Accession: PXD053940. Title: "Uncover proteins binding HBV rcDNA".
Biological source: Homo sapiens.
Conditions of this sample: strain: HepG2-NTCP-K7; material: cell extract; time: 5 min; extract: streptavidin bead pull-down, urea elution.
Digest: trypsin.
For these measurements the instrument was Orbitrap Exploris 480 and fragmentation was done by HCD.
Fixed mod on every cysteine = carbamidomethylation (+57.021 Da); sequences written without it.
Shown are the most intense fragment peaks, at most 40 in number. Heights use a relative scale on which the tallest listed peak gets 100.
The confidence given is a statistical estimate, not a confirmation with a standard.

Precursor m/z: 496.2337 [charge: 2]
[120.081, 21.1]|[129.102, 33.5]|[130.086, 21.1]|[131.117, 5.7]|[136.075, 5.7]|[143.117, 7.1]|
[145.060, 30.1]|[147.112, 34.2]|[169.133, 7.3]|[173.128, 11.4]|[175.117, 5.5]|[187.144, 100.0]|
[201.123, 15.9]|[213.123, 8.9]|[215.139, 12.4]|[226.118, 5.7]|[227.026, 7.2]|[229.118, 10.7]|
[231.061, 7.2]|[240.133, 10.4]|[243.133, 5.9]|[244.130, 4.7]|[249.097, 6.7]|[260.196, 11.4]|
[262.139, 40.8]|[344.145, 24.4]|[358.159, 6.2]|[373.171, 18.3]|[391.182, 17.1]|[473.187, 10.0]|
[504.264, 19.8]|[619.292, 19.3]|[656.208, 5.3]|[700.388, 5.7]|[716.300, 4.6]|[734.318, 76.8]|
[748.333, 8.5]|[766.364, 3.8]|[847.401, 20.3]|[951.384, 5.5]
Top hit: (+43.01)-TIDDLEDK
Confidence in the match: high
Not ruled out: nothing close
PTMs: carbamylation on the N-terminus; Molecular formula: C40H66N10O19; Theoretical neutral mass: 990.4506 Da; Mass error: +2.3 ppm; Matched intensity: 65%; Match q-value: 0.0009; Taxon: Homo sapiens; Measured neutral mass: 990.453 Da; Residues whose order the peaks leave open: none
Fragment annotation: 129.102 = y1-H2O; 130.086 = y1-NH3; 145.060 = b1; 147.112 = y1; 201.123 = internal-ID-CO; 215.139 = internal-LE-CO; 229.118 = internal-ID; 231.061 = internal-DD; 240.133 = b2-H2O; 243.133 = internal-LE; 244.130 = y2-H2O; 262.139 = y2; 344.145 = internal-IDD; 358.159 = internal-DLE; 373.171 = b3; 391.182 = y3; 473.187 = internal-DDLE; 504.264 = y4; 619.292 = y5; 734.318 = y6; 847.401 = y7